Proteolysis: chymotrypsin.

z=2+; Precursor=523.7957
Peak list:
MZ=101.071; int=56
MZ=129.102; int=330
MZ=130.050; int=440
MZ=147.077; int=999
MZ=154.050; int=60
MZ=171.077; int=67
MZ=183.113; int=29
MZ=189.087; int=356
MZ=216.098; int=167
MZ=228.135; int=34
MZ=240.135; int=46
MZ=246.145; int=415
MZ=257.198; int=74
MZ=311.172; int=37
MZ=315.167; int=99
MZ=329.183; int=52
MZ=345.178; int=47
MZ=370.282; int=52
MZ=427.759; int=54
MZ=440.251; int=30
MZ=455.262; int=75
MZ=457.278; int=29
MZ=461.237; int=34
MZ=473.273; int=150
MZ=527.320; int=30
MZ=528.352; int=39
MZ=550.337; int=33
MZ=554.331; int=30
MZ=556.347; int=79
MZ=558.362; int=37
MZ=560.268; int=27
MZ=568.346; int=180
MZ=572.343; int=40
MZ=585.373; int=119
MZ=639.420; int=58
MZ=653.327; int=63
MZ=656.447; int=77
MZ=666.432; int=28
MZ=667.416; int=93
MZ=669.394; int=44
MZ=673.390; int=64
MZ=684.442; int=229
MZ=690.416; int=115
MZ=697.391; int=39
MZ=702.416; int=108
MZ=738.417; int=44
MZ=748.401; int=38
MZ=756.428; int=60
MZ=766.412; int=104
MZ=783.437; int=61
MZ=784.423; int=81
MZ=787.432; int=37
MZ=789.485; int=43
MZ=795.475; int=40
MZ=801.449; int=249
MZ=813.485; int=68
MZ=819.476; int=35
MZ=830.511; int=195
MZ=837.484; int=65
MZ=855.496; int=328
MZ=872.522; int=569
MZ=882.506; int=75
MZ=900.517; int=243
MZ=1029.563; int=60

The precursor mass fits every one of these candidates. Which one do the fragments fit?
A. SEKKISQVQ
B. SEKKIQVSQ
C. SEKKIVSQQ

The answer is A.

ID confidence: 99%
Fragment assignments: [(147.077, "y1"), (872.522, "a8"), (130.050, "y1-NH3"), (246.145, "y2"), (189.087, "a2"), (801.449, "b7"), (900.517, "b8"), (830.511, "y7"), (568.346, "b5-H2O"), (216.098, "int SQ"), (473.273, "b4"), (702.416, "y6"), (315.167, "int SQV"), (784.423, "b7-NH3"), (455.262, "b4-H2O"), (882.506, "b8-H2O"), (257.198, "int KK"), (813.485, "y7-NH3"), (673.390, "b6"), (783.437, "b7-H2O"), (101.071, "immonium Q"), (370.282, "int KKI"), (329.183, "int ISQ"), (345.178, "b3"), (311.172, "int ISQ-H2O"), (228.135, "b4-H2O++"), (461.237, "y4"), (457.278, "int KISQ")]